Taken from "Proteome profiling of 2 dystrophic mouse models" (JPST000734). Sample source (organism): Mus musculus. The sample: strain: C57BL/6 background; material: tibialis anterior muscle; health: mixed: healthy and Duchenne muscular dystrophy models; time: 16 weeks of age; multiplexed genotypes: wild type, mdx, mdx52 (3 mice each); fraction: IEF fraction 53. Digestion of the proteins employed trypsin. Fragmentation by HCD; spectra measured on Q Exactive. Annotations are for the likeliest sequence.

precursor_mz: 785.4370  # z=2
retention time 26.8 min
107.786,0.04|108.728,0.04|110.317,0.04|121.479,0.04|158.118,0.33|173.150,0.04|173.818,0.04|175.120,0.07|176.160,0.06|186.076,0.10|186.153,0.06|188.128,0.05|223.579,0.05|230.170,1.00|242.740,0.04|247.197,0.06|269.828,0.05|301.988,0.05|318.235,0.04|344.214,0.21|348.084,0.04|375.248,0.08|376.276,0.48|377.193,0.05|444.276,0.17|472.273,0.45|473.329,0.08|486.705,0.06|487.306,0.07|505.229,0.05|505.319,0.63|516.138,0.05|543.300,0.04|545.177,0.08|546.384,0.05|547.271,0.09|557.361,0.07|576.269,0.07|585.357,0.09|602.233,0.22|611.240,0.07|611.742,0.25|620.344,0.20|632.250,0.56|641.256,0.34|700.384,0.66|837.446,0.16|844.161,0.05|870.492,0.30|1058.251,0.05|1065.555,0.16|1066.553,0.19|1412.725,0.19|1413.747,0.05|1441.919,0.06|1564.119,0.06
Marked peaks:
  376.276 y1
  505.319 y2
  620.344 y3
  870.492 y5
  344.214 b1
  472.273 b2
  585.357 b3
  700.384 b4
  837.446 b5
  1065.555 b7
  487.306 y2-H2O
  444.276 a2
  557.361 a3
  230.170 cleaved tag
  1066.553 b7 iso1
Sequence: (+229.16)-NQIDHIDEK(+229.16)
Confidence in the match: near certain
Mods: a TMT 6/10/11-plex tag on the N-terminus and a TMT 6/10/11-plex tag on K9
Formula: C62[13C]8H114N16[15N]2O22
Precursor mass error: +1.9 ppm
Explained intensity: 56%
Organism: Mus musculus
Precursor neutral mass: 1568.859 Da